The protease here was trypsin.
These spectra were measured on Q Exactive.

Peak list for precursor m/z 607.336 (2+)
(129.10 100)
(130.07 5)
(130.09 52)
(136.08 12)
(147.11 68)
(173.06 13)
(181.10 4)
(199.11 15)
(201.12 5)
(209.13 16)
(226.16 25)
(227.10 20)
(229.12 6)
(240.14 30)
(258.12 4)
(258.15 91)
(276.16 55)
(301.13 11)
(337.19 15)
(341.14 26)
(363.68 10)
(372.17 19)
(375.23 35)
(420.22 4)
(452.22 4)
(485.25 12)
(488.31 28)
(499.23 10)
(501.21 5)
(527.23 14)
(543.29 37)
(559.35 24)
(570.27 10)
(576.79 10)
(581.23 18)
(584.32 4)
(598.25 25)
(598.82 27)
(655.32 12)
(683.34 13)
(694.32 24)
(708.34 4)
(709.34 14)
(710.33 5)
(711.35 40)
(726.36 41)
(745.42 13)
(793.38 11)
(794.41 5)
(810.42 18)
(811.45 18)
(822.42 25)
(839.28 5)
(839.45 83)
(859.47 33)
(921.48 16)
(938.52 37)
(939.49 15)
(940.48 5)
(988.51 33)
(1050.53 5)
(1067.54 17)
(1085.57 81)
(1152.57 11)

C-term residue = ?
Lysine [K].

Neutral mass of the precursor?
1212.657 Da, calculated as (m/z − 1.00728) × 2.

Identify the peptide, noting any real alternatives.
KPENWALVEK
Confidence in the match: 99%

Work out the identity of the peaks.
147.11 y1, 276.16 y2, 375.23 y3, 488.31 y4, 559.35 y5, 745.42 y6, 859.47 y7, 988.51 y8, 1085.57 y9, 543.29 y9^2, 226.16 b2, 655.32 b5, 726.36 b6, 363.68 b6^2, 839.45 b7, 420.22 b7^2, 938.52 b8, 1067.54 b9, 129.10 y1-H2O, 130.09 y1-NH3, 258.15 y2-H2O, 209.13 b2-NH3, 337.19 b3-H2O, 452.22 b4-NH3, 709.34 b6-NH3, 822.42 b7-NH3, 921.48 b8-NH3, 1050.53 b9-NH3, 811.45 a7, 598.82 precursor-NH3^2, 199.11 int(PE-CO), 201.12 int(VE-CO), 227.10 int(PE), 229.12 int(VE), 301.13 int(NW), 341.14 int(PEN), 372.17 int(NWA), 485.25 int(NWAL), 501.21 int(ENWA), 527.23 int(PENW), 711.35 int(PENWAL)

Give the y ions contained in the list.
y1, y2, y3, y4, y5, y6, y7, y8 and y9.

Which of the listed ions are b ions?
b2, b5, b6, b7, b8 and b9.